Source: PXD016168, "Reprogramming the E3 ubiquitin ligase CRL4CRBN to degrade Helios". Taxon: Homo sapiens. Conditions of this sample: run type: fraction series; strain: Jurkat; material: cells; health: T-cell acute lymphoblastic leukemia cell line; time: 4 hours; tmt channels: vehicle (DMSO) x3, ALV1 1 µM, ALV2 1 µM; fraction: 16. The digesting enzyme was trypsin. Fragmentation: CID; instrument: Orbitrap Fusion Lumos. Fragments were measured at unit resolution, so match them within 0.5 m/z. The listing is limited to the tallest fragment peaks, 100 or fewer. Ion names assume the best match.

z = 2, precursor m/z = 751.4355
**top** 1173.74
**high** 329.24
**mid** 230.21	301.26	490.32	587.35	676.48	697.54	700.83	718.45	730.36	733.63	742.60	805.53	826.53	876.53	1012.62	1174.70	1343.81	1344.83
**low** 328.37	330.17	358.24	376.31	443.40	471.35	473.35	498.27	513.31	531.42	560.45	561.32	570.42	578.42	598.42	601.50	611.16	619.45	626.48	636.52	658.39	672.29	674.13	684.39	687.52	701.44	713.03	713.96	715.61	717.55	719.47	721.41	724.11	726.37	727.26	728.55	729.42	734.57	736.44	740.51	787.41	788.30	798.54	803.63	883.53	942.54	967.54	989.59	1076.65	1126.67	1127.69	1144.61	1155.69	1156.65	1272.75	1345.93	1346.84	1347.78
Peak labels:
376.31	y1
490.32	y2
619.45	y3
676.48	y4
805.53	y5
876.53	y6
989.59	y7
1076.65	y8
1173.74	y9
587.35	y9++
329.24	b1
626.48	b4
697.54	b5
826.53	b6
1012.62	b8
1126.67	b9
358.24	y1-H2O
1155.69	y9-H2O
301.26	a1
742.60	precursor-H2O++
1127.69	b9 iso1
1174.70	y9 iso1
Ranked matches:
#1 (+229.16)-VPSIAEGENK(+229.16), probability 99%
Calculated monoisotopic mass: 1500.8554 Da
Precursor error: +0.7 ppm
Explained intensity: 63%
Bond coverage: 9 of 9
Source protein: Lysine-specific demethylase 4C (KDM4C, Q9H3R0)
Protein positions: 557-566
Organism: Homo sapiens
Observed mass: 1500.856 Da
Order not shown by the fragments: none